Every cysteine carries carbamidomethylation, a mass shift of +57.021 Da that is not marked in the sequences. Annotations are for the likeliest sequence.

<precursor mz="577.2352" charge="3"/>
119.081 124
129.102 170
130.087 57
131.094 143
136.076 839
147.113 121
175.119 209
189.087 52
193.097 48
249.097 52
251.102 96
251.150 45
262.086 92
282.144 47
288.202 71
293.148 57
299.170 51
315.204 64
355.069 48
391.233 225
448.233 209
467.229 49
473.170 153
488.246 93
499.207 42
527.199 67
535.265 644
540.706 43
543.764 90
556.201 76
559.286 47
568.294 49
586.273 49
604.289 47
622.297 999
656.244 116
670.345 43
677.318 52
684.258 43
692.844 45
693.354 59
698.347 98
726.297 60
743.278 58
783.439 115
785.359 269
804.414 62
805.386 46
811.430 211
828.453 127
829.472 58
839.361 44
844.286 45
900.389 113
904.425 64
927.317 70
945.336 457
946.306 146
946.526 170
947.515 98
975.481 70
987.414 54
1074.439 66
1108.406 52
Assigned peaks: y1 = 175.119, y2 = 288.202, y3 = 448.233, y4 = 535.265, y5 = 622.297, y6 = 785.359, y7 = 900.389, y8 = 987.414, y9 = 1074.439, b2 = 262.086, b4 = 527.199, b5 = 656.244, b6 = 743.278, b8 = 945.336, b8^2 = 473.170, b9 = 1108.406, y5-18 = 604.289, y12-17^2 = 726.297, b8-18 = 927.317, a4 = 499.207, int. YS = 251.102, Imm-Y = 136.076
Hits:
- TCQHESSDYSSCLR [0.99]
Formula: C67H104N22O28S2
Monoisotopic mass: 1728.6832 Da
Precursor mass error: +0.3 ppm
Bonds covered: 11 of 13
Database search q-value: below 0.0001
Observed mass: 1728.684 Da

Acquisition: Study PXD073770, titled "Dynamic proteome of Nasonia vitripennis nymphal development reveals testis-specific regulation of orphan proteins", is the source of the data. Sample origin: Nasonia vitripennis. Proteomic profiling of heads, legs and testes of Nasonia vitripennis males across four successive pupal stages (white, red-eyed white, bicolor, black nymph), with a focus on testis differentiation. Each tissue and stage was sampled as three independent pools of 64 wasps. Digestion of the proteins employed trypsin. What were the spectra measured on? Q Exactive HF.